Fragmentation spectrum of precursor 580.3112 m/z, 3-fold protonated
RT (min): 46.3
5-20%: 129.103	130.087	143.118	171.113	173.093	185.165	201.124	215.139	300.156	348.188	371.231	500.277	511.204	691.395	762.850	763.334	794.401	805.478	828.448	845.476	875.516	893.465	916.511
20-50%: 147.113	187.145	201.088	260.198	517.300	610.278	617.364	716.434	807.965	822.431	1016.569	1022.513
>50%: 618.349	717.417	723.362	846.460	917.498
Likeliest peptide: MQHNVLVAEVTQQ[Deamidated]LK [0.70]; else MQHNVLVAEVTQ[Deamidated]QLK [0.30]
The peaks do not settle the modification site.
From protein: Cullin-3 (CUL3, Q13618) | Observed mass: 1737.912 Da
Peak identities under the best match:
y(1): 147.113
y(2): 260.198
y(4): 517.300
y(5): 618.349
y(6): 717.417
y(7): 846.460
y(8): 917.498
y(9): 1016.569
b(5): 610.278
b(6): 723.362
b(7): 822.431
b(8): 893.465
b(9): 1022.513
y(1)-18: 129.103
y(1)-17: 130.087
y(3)-18: 371.231
y(4)-17: 500.277
y(7)-18: 828.448
internal VA-28: 143.118
internal VA: 171.113
internal AE-28: 173.093
internal AE: 201.088
internal VT: 201.124
internal VAE: 300.156

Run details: The sample was taken from Homo sapiens. The digesting enzyme was trypsin. Fragmentation type: HCD.